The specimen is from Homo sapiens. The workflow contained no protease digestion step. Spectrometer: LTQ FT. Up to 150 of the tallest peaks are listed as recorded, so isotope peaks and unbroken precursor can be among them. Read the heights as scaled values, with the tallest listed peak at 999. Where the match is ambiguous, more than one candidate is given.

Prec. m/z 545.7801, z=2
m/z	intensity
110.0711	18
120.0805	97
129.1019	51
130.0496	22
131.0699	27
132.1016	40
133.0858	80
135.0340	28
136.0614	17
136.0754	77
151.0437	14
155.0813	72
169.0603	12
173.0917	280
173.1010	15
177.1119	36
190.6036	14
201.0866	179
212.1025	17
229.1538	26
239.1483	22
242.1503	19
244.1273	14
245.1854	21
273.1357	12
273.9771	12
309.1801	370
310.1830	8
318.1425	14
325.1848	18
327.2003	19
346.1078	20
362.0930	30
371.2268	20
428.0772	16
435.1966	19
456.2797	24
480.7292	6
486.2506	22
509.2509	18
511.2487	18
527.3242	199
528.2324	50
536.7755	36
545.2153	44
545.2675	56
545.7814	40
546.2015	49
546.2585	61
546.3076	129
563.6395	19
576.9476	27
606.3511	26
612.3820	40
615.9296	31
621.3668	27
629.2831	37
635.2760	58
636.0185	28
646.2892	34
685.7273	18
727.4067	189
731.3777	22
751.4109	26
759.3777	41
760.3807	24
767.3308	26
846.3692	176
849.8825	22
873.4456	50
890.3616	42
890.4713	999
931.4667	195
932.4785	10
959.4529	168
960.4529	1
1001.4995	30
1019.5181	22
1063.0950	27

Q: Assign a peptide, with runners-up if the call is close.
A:
  AEYDRPNLL | almost certain

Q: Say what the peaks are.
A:
m/z 132.1016: y1
m/z 136.0754: immonium Y
m/z 173.0917: a2
m/z 201.0866: b2
m/z 212.1025: int PN
m/z 245.1854: y2
m/z 318.1425: b5++
m/z 325.1848: int PNL
m/z 435.1966: int YDR
m/z 456.2797: y4
m/z 536.7755: precursor-H2O++
m/z 545.7814: precursor++
m/z 612.3820: y5
m/z 635.2760: b5
m/z 727.4067: y6
m/z 846.3692: b7
m/z 873.4456: y7-NH3
m/z 890.4713: y7
m/z 931.4667: a8
m/z 932.4785: a8 isotope
m/z 959.4529: b8
m/z 960.4529: b8 isotope
m/z 1001.4995: y8-H2O
m/z 1019.5181: y8

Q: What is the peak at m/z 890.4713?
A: Identity of m/z 890.4713: y7 - the last 7 residues (YDRPNLL), charge 1+.